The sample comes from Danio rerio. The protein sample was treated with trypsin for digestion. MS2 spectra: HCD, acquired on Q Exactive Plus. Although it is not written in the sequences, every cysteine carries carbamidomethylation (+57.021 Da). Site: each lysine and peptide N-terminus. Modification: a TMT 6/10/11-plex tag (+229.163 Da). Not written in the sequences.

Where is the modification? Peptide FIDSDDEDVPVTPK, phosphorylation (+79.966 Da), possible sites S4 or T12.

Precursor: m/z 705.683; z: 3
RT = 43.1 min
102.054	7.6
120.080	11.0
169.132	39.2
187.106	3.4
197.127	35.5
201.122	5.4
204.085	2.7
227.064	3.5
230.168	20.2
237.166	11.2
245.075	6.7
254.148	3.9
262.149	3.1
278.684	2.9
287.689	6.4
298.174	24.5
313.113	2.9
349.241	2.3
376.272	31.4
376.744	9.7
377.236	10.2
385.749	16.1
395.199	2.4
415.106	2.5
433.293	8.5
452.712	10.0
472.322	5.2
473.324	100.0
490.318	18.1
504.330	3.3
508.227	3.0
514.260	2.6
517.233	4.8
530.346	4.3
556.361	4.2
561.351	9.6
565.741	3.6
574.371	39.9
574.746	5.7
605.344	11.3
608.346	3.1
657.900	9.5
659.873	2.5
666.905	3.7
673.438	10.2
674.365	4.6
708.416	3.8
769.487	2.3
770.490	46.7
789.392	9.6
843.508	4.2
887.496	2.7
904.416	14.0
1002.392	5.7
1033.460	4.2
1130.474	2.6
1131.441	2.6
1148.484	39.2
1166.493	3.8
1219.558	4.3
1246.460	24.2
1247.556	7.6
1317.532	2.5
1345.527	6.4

Result: site S4, FIDS(+79.97)DDEDVPVTPK. y3 at 574.371, y5 at 770.490 and b8 at 1246.460: consistent with S4, not with T12.

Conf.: 0.99
Identified fragments:
ion	m/z
y1	376.27
y2	473.32
y2^2	237.17
y3	574.37
y3^2	287.69
y4	673.44
y5	770.49
y5^2	385.75
b1	377.24
b2	490.32
b3	605.34
b6	1002.39
b7	1131.44
b8	1246.46
b9	1345.53
y3-18	556.36
y3-18^2	278.68
y5-18^2	376.74
b4-98	674.37
b5-98	789.39
b6-98	904.42
b7-98	1033.46
b8-98	1148.48
b9-98	1247.56
a1	349.24
a9	1317.53
internal-VP-28	169.13
internal-VP	197.13
internal-VT	201.12
internal-DE-18	227.06
internal-DE	245.08
internal-PVT	298.17
immonium E	102.05
immonium F	120.08
cleaved tag	230.17